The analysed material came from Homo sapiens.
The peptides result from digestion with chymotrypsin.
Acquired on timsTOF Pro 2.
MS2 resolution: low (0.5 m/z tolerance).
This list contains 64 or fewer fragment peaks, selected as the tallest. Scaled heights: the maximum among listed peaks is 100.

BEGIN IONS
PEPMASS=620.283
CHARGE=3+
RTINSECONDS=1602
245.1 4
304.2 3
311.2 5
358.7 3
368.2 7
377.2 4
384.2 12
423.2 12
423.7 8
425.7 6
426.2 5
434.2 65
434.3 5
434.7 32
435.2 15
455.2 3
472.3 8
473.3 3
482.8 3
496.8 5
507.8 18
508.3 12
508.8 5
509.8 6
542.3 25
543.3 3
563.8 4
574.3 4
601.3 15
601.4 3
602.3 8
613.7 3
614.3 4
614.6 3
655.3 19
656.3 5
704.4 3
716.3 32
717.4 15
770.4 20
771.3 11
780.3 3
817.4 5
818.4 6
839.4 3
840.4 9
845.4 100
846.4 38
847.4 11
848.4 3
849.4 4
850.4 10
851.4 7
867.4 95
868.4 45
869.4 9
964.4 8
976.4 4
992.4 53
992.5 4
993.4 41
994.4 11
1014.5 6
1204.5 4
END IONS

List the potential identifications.
RFPAEDEFPDLSAHNN - 0.99

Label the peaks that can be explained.
304.2 = b2, 358.7 = b6++, 384.2 = y3, 423.2 = b7++, 434.2 = y8++, 472.3 = b4, 473.3 = b4 isotope, 496.8 = b8++, 507.8 = y9++, 542.3 = y5, 543.3 = y5 isotope, 601.3 = b5, 655.3 = y6, 656.3 = y6 isotope, 716.3 = b6, 717.4 = b6 isotope, 770.4 = y7, 771.3 = y7 isotope, 817.4 = a7, 845.4 = b7, 846.4 = b7 isotope, 849.4 = y8-H2O, 850.4 = y8-NH3, 851.4 = y8-NH3 isotope, 867.4 = y8, 868.4 = y8 isotope, 964.4 = a8, 992.4 = b8, 1014.5 = y9, 1204.5 = b10

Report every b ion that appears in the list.
b2, b4, b5, b6, b7, b8 and b10.